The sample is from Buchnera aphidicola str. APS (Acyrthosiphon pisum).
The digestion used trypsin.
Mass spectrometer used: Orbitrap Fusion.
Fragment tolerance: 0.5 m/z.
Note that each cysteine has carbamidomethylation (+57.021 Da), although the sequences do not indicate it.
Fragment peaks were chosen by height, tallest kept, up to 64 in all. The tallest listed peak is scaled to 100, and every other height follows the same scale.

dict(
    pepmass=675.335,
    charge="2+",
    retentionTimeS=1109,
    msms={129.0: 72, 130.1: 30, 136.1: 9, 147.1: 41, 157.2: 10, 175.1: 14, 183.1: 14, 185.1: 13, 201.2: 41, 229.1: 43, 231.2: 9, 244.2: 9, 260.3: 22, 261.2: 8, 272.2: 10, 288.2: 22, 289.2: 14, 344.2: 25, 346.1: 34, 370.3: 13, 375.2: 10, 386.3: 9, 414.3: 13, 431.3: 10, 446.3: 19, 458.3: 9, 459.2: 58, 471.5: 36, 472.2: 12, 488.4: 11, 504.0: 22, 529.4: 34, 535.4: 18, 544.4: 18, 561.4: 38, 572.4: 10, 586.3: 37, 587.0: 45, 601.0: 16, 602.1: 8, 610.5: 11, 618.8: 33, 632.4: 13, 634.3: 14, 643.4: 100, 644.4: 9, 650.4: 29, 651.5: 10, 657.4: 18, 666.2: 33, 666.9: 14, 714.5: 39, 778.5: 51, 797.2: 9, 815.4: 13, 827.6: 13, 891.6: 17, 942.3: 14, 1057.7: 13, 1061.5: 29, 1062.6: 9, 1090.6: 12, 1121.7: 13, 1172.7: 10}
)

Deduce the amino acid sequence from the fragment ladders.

Taking the precursor at m/z 675.335 with its charge of 2+, we get a neutral mass of 1348.655 Da.

y series | from C-terminus | start H2O + H+ (19.018):
y1 147.1: +128.1 = K/Q
y2 260.3: +113.2 = L/I
y4 535.4: +275.1 = a gap that fits C(+57.02) + D, or F + K/Q, or K/Q + M(+15.99) (order open)
y5 650.4: +115.0 = D
y6 778.5: +128.1 = K/Q
y7 891.6: +113.1 = L/I
y9 1121.7: +230.1 = a gap that fits D + D, or E + T, or M + V (order open)
MH+ exceeds the last y ion by 228.0, corresponding to a gap that fits D + L/I, or E + V, or M + P, or N + N (order open)

Reading the b ions from the N-terminus, with a proton (1.007) as the start:
b2 229.1: +228.1 = a gap that fits D + L/I, or E + V, or M + P, or N + N (order open)
b3 344.2: +115.1 = D
b4 459.2: +115.0 = D
b5 572.4: +113.2 = L/I
b7 815.4: +243.0 = a gap that fits D + K/Q, or E + N, or G + W, or R + S (order open)
b9 1090.6: +275.2 = a gap that fits C(+57.02) + D, or F + K/Q, or K/Q + M(+15.99) (order open)
Taking water and the last b ion from MH+ leaves 241.1 = a gap that fits K/Q + L/I (order open)

That gives <228.1>DDL(K/Q)D<275.2>L(K/Q); these steps do not settle the rest. Each L may be isoleucine.

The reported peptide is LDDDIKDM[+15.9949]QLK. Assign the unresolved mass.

LD accounts for the 228.1 gap (calc. 228.111).
M[+15.9949]Q accounts for the 275.2 gap (calc. 275.094).
Calculated mass 1348.654 Da; observed 1348.655 Da.

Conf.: 99%
Marked peaks:
147.1,y1
260.3,y2
535.4,y4
650.4,y5
778.5,y6
891.6,y7
446.3,y7 2+
504.0,y8 2+
1121.7,y9
561.4,y9 2+
618.8,y10 2+
229.1,b2
344.2,b3
459.2,b4
572.4,b5
815.4,b7
1090.6,b9
129.0,y1-H2O
370.3,y3-H2O
632.4,y5-H2O
201.2,a2
431.3,a4
666.2,p-H2O 2+
651.5,y5 iso1